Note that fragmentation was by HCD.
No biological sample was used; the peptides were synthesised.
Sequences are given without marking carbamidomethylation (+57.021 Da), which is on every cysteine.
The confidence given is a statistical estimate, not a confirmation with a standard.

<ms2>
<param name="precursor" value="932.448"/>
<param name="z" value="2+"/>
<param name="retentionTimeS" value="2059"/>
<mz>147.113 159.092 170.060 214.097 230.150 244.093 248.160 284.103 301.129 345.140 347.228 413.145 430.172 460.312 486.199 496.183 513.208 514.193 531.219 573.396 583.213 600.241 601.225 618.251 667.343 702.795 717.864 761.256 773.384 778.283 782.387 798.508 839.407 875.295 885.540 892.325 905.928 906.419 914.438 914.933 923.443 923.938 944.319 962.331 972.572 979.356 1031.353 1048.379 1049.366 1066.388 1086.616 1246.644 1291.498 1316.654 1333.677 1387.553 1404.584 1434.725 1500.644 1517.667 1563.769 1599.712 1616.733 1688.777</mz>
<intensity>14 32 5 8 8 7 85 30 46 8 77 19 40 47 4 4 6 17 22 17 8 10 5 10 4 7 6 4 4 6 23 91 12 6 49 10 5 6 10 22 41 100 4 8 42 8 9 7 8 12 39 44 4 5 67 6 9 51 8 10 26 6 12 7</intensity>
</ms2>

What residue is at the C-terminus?
K, that is, lysine.

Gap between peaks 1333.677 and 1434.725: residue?
The interval measures 101.048 and matches threonine (T), residue mass 101.048.

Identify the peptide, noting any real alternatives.
  WNETSCNSSPQLLVTK [high]

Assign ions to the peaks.
147.113 y1 | 159.092 imm(W) | 230.150 y2-H2O | 244.093 internal NE | 248.160 y2 | 284.103 b2-NH3 | 301.129 b2 | 345.140 internal NET | 347.228 y3 | 413.145 b3-NH3 | 430.172 b3 | 460.312 y4 | 513.208 b4-H2O | 514.193 b4-NH3 | 531.219 b4 | 573.396 y5 | 600.241 b5-H2O | 601.225 b5-NH3 | 618.251 b5 | 667.343 y12++ | 717.864 y13++ | 761.256 b6-NH3 | 773.384 y14-H2O++ | 778.283 b6 | 782.387 y14++ | 798.508 y7 | 839.407 y15++ | 875.295 b7-NH3 | 885.540 y8 | 892.325 b7 | 923.443 precursor-H2O++ | 923.938 precursor-NH3++ | 962.331 b8-NH3 | 972.572 y9 | 979.356 b8 | 1048.379 b9-H2O | 1049.366 b9-NH3 | 1066.388 b9 | 1086.616 y10 | 1246.644 y11 | 1291.498 b11 | 1316.654 y12-NH3 | 1333.677 y12 | 1387.553 b12-NH3 | 1404.584 b12 | 1434.725 y13 | 1500.644 b13-NH3 | 1517.667 b13 | 1563.769 y14 | 1599.712 b14-NH3 | 1616.733 b14

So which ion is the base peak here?
mz=923.938; ion=precursor-NH3++; description=the whole peptide after loss of ammonia

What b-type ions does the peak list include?
b2, b3, b4, b5, b6, b7, b8, b9, b11, b12, b13 and b14.

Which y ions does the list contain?
y1, y2, y3, y4, y5, y7, y8, y9, y10, y11, y12, y13, y14 and y15.